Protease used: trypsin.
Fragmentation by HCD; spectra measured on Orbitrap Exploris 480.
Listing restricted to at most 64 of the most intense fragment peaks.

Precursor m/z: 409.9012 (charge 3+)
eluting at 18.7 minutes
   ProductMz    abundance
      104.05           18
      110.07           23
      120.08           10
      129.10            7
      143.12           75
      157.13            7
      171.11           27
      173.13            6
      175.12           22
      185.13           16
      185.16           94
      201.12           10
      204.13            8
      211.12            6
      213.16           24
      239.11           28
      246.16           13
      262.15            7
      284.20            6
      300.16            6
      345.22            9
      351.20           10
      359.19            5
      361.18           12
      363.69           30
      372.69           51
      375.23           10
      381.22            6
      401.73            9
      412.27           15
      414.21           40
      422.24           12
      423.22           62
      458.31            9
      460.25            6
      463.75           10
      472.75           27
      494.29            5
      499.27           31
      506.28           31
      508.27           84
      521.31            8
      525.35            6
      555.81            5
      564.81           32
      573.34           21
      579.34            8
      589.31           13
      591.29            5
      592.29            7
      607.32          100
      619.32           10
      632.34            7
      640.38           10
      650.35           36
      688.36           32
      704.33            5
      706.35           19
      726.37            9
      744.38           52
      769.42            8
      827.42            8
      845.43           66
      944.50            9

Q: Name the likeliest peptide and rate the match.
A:
1. VLAVTHTMISR (prob. 99%)

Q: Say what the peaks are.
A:
y1: 175.12
y2: 262.15
y3: 375.23
y4: 506.28
y5: 607.32
y6: 744.38
y6 2+: 372.69
y7: 845.43
y7 2+: 423.22
y8: 944.50
y8 2+: 472.75
y9 2+: 508.27
y10 2+: 564.81
b2: 213.16
b3: 284.20
y6-H2O: 726.37
y6-H2O 2+: 363.69
y7-H2O: 827.42
y7-H2O 2+: 414.21
y8-H2O 2+: 463.75
y9-H2O 2+: 499.27
y10-H2O 2+: 555.81
a2: 185.16
internal VT-CO: 173.13
internal VT: 201.12
internal TH-CO: 211.12
internal TH: 239.11
immonium M: 104.05
immonium H: 110.07
Likely co-fragmented peptide: AVEVAFGK, charge 2, m/z 410.73; its peaks: b2 171.11, y2 204.13, b3 300.16, y3 351.20, y4 422.24, y5 521.31, y6 650.35